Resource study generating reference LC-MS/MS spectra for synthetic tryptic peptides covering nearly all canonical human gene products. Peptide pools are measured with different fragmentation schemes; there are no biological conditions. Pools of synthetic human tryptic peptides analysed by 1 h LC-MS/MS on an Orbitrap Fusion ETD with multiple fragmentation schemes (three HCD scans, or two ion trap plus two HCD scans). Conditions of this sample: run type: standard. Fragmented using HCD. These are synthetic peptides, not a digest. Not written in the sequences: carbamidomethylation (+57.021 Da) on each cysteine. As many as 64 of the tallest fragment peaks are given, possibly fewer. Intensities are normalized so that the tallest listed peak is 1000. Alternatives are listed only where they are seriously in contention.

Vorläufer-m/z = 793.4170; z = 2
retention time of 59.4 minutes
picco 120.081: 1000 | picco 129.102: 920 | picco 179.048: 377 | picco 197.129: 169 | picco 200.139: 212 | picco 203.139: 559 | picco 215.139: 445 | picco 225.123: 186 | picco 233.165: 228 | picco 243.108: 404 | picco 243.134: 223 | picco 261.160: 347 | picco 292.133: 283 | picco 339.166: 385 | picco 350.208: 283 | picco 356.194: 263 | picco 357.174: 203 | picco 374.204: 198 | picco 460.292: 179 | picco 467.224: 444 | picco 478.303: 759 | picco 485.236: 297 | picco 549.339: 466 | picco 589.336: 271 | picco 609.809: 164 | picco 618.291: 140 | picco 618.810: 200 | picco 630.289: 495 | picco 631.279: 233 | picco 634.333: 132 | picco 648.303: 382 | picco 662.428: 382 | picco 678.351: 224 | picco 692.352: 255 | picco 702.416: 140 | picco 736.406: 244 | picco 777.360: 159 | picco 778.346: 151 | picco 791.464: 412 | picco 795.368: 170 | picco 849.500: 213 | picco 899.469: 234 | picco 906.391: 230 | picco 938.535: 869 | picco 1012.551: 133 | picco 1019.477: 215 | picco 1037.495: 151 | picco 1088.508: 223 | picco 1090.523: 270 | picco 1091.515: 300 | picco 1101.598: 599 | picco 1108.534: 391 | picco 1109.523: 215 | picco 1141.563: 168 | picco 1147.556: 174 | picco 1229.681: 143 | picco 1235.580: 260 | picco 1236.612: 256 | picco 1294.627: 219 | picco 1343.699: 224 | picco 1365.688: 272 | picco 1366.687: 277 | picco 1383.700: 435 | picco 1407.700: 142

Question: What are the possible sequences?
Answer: ELNQYFELAKFLA
Confidence in the match: confident

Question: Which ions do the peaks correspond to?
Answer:
203.139: y2
350.208: y3
478.303: y4
549.339: y5
662.428: y6
791.464: y7
938.535: y8
1101.598: y9
1343.699: y11
243.134: b2
357.174: b3
485.236: b4
648.303: b5
795.368: b6
1037.495: b8
1108.534: b9
1383.700: b11
692.352: b11++
460.292: y4-H2O
225.123: b2-H2O
339.166: b3-H2O
467.224: b4-H2O
630.289: b5-H2O
631.279: b5-NH3
777.360: b6-H2O
778.346: b6-NH3
1019.477: b8-H2O
1090.523: b9-H2O
1091.515: b9-NH3
609.809: b10-H2O++
1365.688: b11-H2O
215.139: a2
200.139: int(AK)
233.165: int(FL-CO)
243.108: int(NQ)
261.160: int(FL)
356.194: int(LNQ)
120.081: immonium F
1366.687: b11-H2O 13C

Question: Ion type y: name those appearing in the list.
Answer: y2, y3, y4, y5, y6, y7, y8, y9 and y11.

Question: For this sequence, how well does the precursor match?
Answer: The deviation from the calculated m/z of 793.4167 is +0.4 ppm.

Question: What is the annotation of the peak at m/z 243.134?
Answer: The ion b2 accounts for m/z 243.134: the first 2 residues (EL), charge 1+.

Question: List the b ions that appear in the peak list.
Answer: b2, b3, b4, b5, b6, b8, b9 and b11.